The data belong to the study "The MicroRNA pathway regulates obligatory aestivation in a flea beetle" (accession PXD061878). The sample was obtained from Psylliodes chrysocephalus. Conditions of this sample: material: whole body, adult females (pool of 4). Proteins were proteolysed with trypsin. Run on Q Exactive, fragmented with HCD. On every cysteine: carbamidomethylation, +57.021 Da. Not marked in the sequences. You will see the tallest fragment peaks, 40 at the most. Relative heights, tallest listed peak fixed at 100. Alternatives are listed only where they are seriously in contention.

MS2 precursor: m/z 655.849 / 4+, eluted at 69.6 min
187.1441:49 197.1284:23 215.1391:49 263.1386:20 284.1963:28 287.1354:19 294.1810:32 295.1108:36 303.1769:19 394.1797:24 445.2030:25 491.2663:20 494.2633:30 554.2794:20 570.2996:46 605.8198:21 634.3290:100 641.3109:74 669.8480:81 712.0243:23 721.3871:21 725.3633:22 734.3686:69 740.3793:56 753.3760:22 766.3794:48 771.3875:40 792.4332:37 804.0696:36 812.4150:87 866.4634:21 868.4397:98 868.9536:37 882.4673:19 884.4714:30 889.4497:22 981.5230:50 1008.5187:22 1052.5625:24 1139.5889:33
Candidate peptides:
- GILTAEDAILGVEAGASAIQVSNHGAR, firm
Monoisotopic mass: 2619.3616 Da
Cleavages seen: 16 of 26
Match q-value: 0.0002
Protein match: (S)-2-hydroxy-acid oxidase (PSYICH_LOCUS1715, A0A9P0G381)
Location: 234-260
Neutral mass: 2619.367 Da
Residues the ladder does not order: G1-L3, T4-A8, G11-V12, N23-H24, G25-R27
Ions assigned: 187.1441 internal LT-CO, 197.1284 internal LT-H2O, 215.1391 internal LT, 284.1963 b3, 287.1354 internal AGAS, 303.1769 y3, 491.2663 y9^2, 554.2794 y5, 570.2996 y11^2, 605.8198 y12^2, 634.3290 y13^2, 641.3109 y6, 669.8480 y14^2, 725.3633 y15-H2O^2, 734.3686 y15^2, 740.3793 y7, 753.3760 b8-H2O, 771.3875 b8, 812.4150 y17^2, 866.4634 b9-H2O, 868.4397 y8, 868.9536 y18^2, 884.4714 b9, 981.5230 y9, 1052.5625 y10, 1139.5889 y11